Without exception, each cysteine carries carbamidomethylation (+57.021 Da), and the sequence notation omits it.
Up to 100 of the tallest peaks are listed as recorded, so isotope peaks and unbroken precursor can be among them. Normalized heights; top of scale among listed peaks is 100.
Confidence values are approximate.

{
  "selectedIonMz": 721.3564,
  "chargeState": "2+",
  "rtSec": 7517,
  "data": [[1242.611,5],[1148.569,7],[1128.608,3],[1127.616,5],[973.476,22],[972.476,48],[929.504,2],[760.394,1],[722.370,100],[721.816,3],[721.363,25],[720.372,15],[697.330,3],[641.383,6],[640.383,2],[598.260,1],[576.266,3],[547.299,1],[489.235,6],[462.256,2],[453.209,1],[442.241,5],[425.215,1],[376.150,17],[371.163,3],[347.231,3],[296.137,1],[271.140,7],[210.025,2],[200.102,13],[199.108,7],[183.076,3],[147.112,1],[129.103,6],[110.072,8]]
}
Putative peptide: AQNGVPDWAQVEK, good
Calculated monoisotopic mass: 1440.6997 Da
Precursor error: -1.0 ppm
Matched intensity: 34%
Bonds covered: 5 of 12
Observed mass: 1440.698 Da
Order taken from the database: A1-Q2, N3-G4, P6-D7, W8-E12
Annotated peaks: y1 at 147.112, y6 at 760.394, y8 at 972.476, y11 at 1242.611, b2 at 200.102, b4 at 371.163, y1-H2O at 129.103, b2-NH3 at 183.076, b3-H2O at 296.137, b5-NH3 at 453.209, NGV internal at 271.140, PDWAQ internal at 598.260, PDWAQV internal at 697.330, y8 isotope at 973.476

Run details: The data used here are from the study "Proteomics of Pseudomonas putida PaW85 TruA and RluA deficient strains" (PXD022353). In terms of species, the sample is from Pseudomonas putida KT2440. Proteins were cut into peptides with trypsin. Recorded on LTQ Orbitrap XL.